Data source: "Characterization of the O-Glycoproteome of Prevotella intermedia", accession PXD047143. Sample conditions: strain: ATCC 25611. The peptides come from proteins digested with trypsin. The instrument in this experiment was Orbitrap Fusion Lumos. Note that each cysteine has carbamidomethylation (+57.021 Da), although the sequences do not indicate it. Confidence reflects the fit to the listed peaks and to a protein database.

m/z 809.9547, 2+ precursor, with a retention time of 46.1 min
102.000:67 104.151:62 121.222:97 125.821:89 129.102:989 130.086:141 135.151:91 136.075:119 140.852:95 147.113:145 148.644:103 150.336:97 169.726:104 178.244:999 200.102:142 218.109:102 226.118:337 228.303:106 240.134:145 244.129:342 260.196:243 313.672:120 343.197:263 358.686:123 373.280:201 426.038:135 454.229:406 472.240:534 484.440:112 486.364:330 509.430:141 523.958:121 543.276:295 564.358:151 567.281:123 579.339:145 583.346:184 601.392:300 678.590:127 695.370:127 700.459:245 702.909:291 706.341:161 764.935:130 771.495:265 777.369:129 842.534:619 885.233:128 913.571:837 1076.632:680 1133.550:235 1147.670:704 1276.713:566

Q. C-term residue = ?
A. Lysine, written K.

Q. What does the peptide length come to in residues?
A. 15 amino acid residues.

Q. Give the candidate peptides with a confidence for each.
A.
1. VDKEAYAAAVDLLIK: secure

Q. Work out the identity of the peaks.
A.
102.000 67 n/a
104.151 62 n/a
121.222 97 n/a
125.821 89 n/a
129.102 989 y1-H2O
130.086 141 y1-NH3
135.151 91 n/a
136.075 119 immonium Y
140.852 95 n/a
147.113 145 y1
148.644 103 n/a
150.336 97 n/a
169.726 104 n/a
178.244 999 n/a
200.102 142 n/a
218.109 102 n/a
226.118 337 n/a
228.303 106 n/a
240.134 145 n/a
244.129 342 internal-DK
260.196 243 y2
313.672 120 n/a
343.197 263 b3
358.686 123 n/a
373.280 201 y3
426.038 135 n/a
454.229 406 b4-H2O
472.240 534 b4
484.440 112 n/a
486.364 330 y4
509.430 141 n/a
523.958 121 n/a
543.276 295 b5
564.358 151 n/a
567.281 123 b11++
579.339 145 n/a
583.346 184 n/a
601.392 300 y5
678.590 127 n/a
695.370 127 n/a
700.459 245 y6
702.909 291 y13++
706.341 161 b6
764.935 130 n/a
771.495 265 y7
777.369 129 n/a
842.534 619 y8
885.233 128 n/a
913.571 837 y9
1076.632 680 y10
1133.550 235 b11
1147.670 704 y11
1276.713 566 y12

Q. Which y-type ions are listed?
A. y1, y2, y3, y4, y5, y6, y7, y8, y9, y10, y11, y12 and y13.

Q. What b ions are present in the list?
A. b3, b4, b5, b6 and b11.

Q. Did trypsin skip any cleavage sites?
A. 1 in total, after K3.

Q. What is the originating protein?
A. Peptidase M16 (CTM58_01135, A0A2M8TSA9), residues 649 to 663; number of other genes with the same peptide: 13.